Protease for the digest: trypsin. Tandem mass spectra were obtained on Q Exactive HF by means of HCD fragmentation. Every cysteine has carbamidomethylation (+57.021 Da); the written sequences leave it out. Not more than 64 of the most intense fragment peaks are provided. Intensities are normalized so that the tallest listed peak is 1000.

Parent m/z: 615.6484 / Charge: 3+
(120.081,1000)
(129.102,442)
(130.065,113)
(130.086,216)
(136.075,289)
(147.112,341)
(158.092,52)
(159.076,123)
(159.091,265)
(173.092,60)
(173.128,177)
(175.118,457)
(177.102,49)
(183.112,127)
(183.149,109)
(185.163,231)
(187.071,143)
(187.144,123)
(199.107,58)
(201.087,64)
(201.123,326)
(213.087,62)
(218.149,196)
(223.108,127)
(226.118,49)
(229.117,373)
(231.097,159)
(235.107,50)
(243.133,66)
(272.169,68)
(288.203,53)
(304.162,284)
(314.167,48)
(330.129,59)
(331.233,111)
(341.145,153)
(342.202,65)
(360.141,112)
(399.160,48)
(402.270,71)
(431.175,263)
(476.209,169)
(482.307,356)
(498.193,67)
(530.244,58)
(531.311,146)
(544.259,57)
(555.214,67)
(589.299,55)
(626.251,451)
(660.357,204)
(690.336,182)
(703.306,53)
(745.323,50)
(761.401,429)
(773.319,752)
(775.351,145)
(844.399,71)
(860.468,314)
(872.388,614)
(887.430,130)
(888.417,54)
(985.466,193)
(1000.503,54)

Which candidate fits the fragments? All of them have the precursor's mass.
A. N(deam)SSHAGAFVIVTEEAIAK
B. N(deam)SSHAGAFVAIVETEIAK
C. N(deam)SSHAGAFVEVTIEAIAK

Answer: A, N(deam)SSHAGAFVIVTEEAIAK.

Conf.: 0.95
Peak annotations:
imm(F)	120.081
y1-H2O	129.102
y1-NH3	130.086
y1	147.112
internal EA-CO	173.092
internal EA	201.087
y2-NH3	201.123
internal TE-H2O	213.087
y2	218.149
internal TE	231.097
internal EEA	330.129
y3	331.233
internal TEE	360.141
y4	402.270
internal TEEA	431.175
b5	498.193
y5	531.311
b6	555.214
b7	626.251
y6	660.357
a8	745.323
y7	761.401
b8	773.319
y8	860.468
b9	872.388
b10	985.466